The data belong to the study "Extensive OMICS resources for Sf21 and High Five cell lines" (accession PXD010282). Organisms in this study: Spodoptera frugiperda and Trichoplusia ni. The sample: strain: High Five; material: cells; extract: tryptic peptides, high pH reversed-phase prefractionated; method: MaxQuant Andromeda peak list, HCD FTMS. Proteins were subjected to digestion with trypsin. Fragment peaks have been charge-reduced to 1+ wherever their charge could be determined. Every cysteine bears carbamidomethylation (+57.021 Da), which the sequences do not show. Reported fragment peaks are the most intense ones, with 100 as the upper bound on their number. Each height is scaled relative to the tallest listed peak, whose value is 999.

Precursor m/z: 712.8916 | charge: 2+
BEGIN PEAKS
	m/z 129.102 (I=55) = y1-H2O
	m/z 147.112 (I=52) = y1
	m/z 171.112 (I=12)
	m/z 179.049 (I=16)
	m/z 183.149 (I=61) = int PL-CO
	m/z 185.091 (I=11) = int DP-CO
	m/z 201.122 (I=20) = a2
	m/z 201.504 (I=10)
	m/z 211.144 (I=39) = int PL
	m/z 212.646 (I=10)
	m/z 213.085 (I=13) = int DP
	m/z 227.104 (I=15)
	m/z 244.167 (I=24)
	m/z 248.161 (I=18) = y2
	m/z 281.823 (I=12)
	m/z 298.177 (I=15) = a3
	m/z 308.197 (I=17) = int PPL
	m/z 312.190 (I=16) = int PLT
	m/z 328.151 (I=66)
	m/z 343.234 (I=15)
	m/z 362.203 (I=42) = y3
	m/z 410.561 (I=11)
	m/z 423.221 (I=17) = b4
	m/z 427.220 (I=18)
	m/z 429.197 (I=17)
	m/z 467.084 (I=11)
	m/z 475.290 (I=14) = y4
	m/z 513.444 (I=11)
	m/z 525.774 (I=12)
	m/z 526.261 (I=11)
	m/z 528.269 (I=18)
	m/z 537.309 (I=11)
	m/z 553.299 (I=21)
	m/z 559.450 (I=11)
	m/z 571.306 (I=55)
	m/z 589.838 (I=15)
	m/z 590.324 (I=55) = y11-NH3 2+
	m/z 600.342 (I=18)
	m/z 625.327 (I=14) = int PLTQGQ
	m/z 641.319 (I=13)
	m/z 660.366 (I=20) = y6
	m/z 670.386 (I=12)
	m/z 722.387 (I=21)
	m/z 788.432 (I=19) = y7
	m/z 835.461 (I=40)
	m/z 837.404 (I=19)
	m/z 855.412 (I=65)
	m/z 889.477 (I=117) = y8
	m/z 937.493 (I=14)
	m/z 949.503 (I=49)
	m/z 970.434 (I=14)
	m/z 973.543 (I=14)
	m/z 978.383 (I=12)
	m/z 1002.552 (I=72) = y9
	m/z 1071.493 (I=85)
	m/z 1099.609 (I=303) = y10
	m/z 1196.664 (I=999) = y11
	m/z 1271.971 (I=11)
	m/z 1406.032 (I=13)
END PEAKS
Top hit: LDPPLTQGQLNTK
Est. probability: 0.99
Mods: none; Theoretical neutral mass: 1423.7671 Da; Share of listed intensity explained: 71%; Backbone bonds with an ion: 10 of 12; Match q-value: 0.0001; Taxon: Trichoplusia ni; Order not shown by the fragments: L1-D2, G8-Q9